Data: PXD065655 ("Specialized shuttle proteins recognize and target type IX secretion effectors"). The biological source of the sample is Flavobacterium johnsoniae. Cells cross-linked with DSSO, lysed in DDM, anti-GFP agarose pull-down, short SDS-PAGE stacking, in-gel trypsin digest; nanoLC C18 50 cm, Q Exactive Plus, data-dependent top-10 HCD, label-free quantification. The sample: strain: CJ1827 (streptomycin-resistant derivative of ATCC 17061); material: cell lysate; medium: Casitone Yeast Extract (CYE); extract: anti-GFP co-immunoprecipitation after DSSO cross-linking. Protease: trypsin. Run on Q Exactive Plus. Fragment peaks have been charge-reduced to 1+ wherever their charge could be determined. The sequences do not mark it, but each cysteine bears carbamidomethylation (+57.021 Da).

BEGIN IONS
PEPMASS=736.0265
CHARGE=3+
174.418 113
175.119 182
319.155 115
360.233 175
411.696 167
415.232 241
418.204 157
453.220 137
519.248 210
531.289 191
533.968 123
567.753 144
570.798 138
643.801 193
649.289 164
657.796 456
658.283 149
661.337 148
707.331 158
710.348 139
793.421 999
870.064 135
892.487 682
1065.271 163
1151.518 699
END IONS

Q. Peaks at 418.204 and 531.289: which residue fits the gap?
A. Peak-to-peak difference 113.085; matches leucine or isoleucine (L/I), residue mass 113.084.

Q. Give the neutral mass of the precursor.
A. With 1.00728 as the proton mass, (m/z − 1.00728) × 3 = 2205.058 Da.

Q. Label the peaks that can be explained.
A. {"y1": 175.119, "y4": 418.204, "y5": 531.289, "y7": 793.421, "y8": 892.487, "b5++": 319.155, "b7++": 411.696, "b9++": 519.248, "b10": 1151.518, "b11++": 657.796, "b12++": 707.331, "b8-H2O++": 453.220, "b10-NH3++": 567.753, "b11-NH3++": 649.289}

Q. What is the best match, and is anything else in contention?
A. RDVEHANTNNYVYVIGADR [0.99]

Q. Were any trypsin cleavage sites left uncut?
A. 1 found, after R1.

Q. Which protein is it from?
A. Peptidase family M28 (SAMN05444388_102191, A0A1M5IP66), residues 219 to 237; the same sequence is also encoded elsewhere (other genes: 1).

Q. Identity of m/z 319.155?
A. You are looking at b5++ at m/z 319.155, which corresponds to the first 5 residues (RDVEH), charge 2+.

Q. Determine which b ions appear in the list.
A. b5, b7, b9, b10, b11 and b12.